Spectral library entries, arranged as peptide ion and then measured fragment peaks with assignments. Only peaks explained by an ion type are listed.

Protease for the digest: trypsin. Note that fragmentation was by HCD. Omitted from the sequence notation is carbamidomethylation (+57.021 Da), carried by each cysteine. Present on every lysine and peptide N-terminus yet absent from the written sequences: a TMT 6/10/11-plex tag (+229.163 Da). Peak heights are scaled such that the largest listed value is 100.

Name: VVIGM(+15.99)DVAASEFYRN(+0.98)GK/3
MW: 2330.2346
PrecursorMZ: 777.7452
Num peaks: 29
120.080 7 imm F
136.075 7 imm Y
171.111 6 internal IG
217.081 4 internal SE
230.169 100 tag ion
301.242 43 a1
329.236 60 b1
376.273 11 y1
400.310 14 a2
428.304 49 b2
433.294 89 y2
507.778 7 y6++
513.393 19 a3
541.387 16 b3
548.319 18 y3
598.408 13 b4
687.395 7 y4-NH3
736.383 14 y11++
756.413 20 precursor-CH4SO+++
793.898 6 y12++
796.470 29 b6-CH4SO
850.455 8 y5-NH3
860.467 8 b6
895.538 6 b7-CH4SO
966.575 7 b8-CH4SO
1230.623 5 y8
1372.701 6 y10
1471.771 5 y11
1726.852 7 y14-CH4SO
Confidence in the match: almost certain, 99%

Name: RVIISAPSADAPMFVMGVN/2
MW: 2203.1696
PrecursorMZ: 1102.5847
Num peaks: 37
120.080 19 imm F
133.060 16 y1
189.068 11 internal MG
201.104 15 internal PM-CO
229.099 25 internal PM
230.169 24 tag ion
288.136 10 internal VMG
371.154 16 internal PSAD
376.167 22 internal PMF
386.269 4 b1
442.191 8 internal PSADA
475.234 7 internal PMFV
562.849 7 b9++
581.393 5 b3-NH3
620.362 100 b10++
646.875 5 b11-H2O++
655.880 90 b11++
694.477 5 b4-NH3
704.406 55 b12++
711.503 6 b4
769.926 49 b13++
781.507 6 b5-NH3
798.533 6 b5
841.576 11 a6
843.459 22 b14++
852.543 7 b6-NH3
869.570 17 b6
892.991 7 b15++
1096.697 7 a9
1124.690 5 b9
1222.690 5 b10-NH3
1239.717 87 b10
1310.754 40 b11
1510.849 14 a13
1538.846 10 b13
1657.918 10 a14
1685.911 5 b14
Confidence in the match: almost certain, 99%